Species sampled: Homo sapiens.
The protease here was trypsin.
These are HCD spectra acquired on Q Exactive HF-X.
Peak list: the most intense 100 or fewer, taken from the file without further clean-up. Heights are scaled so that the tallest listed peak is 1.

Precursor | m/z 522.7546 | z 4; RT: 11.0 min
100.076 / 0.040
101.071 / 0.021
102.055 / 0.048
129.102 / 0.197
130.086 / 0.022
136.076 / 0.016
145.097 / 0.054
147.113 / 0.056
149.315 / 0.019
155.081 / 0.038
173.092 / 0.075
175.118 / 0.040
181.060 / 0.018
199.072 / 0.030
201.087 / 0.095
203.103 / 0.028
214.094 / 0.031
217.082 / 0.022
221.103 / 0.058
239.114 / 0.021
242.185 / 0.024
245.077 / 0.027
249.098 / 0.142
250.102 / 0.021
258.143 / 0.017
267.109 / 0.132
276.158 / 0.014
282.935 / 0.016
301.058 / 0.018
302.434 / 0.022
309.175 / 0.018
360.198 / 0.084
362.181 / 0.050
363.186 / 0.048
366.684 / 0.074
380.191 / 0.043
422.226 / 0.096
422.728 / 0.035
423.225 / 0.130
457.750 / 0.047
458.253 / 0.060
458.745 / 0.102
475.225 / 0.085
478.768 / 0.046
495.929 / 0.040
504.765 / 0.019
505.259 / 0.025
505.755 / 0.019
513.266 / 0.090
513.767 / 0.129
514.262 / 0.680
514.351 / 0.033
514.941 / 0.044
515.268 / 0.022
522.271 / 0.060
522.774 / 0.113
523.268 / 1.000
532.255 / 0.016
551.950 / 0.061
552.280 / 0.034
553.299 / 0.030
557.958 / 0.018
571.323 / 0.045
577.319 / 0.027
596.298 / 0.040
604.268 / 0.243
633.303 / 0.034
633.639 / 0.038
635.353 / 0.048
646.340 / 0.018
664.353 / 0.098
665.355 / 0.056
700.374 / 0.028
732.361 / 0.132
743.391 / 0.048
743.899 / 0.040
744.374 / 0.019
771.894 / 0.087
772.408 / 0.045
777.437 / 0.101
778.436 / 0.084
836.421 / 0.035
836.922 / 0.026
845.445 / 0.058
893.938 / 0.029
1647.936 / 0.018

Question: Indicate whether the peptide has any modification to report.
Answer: Yes, modified as follows: carbamidomethylation on K10.

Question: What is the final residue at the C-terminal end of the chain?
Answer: That is arginine (R).

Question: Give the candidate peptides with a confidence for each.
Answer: ATEDEGSEQK(cam)IPEATNRR
P(correct): 90%

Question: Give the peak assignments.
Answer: 175.12 = y1; 309.18 = y5(2+); 422.23 = y7(2+); 478.77 = y8(2+); 571.32 = y9(2+); 635.35 = y10(2+); 743.39 = y12(2+); 495.93 = y12(3+); 771.89 = y13(2+); 514.94 = y13(3+); 836.42 = y14(2+); 557.96 = y14(3+); 893.94 = y15(2+); 596.30 = y15(3+); 173.09 = b2; 155.08 = b2-H2O; 145.10 = a2; 101.07 = Q immonium; 102.06 = E immonium; 422.73 = y7(2+)+i; 743.90 = y12(2+)+i; 836.92 = y14(2+)+i

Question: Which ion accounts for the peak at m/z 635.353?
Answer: The signal at m/z 635.353 is annotated y10(2+): the last 10 residues (QKIPEATNRR), charge 2+.

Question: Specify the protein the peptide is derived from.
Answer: Antithrombin-III (SERPINC1, P01008), residues 62 to 79.

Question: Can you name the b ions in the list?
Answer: b2.

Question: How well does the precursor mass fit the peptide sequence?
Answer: Using the theoretical m/z of 522.7543, one obtains an error of +0.6 ppm.